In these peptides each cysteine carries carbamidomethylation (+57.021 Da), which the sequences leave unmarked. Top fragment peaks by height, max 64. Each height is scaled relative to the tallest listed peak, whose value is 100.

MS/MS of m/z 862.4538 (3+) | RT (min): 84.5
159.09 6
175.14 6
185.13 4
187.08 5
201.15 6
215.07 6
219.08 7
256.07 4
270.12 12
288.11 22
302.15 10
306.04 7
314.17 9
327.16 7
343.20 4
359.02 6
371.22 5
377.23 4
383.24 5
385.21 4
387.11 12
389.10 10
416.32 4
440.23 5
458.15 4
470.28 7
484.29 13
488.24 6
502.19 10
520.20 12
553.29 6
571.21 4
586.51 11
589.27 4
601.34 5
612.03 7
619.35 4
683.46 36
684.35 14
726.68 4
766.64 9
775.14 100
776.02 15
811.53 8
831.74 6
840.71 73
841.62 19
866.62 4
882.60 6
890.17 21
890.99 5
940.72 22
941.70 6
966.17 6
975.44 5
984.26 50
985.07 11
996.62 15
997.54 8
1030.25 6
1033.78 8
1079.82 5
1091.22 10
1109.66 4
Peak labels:
175.14  y(1)
416.32  y(4)
586.51  y(6)
683.46  y(7)
811.53  y(8)
882.60  y(9)
996.62  y(10)
1109.66  y(11)
612.03  y(12)^2
726.68  y(14)^2
775.14  y(15)^2
840.71  y(16)^2
890.17  y(17)^2
940.72  y(18)^2
984.26  y(19)^2
1033.78  y(20)^2
1091.22  y(21)^2
219.08  b(2)
306.04  b(3)
520.20  b(5)
619.35  b(6)
201.15  b(2)-H2O
288.11  b(3)-H2O
387.11  b(4)-H2O
502.19  b(5)-H2O
601.34  b(6)-H2O
377.23  a(4)
684.35  y(7) isotope
997.54  y(10) isotope
Possible identities:
1) MSSVDVSTVMPNDLINAKPAVAAVR (firm)
Modifications: none | Molecular formula: C110H189N31O36S2 | Precursor error: +1.7 ppm | Matched intensity: 67% | Observed mass: 2584.340 Da

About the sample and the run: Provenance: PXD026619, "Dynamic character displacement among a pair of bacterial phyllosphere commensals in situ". Species in the dataset: Rhizobium sp. Leaf68 and Sphingomonas sp. Leaf257. Cleaved with trypsin. Spectra were recorded on Orbitrap Fusion using HCD fragmentation. Fragment m/z values are accurate only to about 0.5.